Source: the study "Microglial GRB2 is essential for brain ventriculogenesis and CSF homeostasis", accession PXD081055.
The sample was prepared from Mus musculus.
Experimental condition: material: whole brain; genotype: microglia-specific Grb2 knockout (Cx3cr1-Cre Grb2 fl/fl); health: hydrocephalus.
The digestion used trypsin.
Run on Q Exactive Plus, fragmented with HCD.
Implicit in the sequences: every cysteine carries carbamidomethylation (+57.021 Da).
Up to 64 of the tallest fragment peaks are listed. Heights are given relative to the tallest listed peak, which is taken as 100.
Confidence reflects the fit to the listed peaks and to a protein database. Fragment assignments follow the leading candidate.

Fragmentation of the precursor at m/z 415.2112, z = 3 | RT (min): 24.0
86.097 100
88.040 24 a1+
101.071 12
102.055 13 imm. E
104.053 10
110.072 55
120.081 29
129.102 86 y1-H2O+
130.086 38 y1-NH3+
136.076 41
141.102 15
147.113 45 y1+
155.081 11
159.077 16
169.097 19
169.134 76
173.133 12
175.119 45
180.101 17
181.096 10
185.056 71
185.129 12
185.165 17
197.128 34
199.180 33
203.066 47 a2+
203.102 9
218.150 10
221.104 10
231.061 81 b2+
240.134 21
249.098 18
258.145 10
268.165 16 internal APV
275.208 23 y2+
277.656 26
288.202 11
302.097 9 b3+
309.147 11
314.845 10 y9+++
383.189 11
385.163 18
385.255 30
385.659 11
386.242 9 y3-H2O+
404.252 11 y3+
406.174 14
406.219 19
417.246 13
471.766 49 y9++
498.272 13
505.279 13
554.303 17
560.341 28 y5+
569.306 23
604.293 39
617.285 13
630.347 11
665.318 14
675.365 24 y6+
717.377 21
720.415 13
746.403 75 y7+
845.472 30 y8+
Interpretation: DDAPVADGVEKK
P(correct): 0.99
Modifications: none
Chemical formula: C52H86N14O21
Explained intensity: 37%
Backbone bonds with an ion: 9 of 11
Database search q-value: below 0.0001
From protein: Neuromodulin (Gap43, P06837)
Protein positions: 70-81
Protein's organism: Mus musculus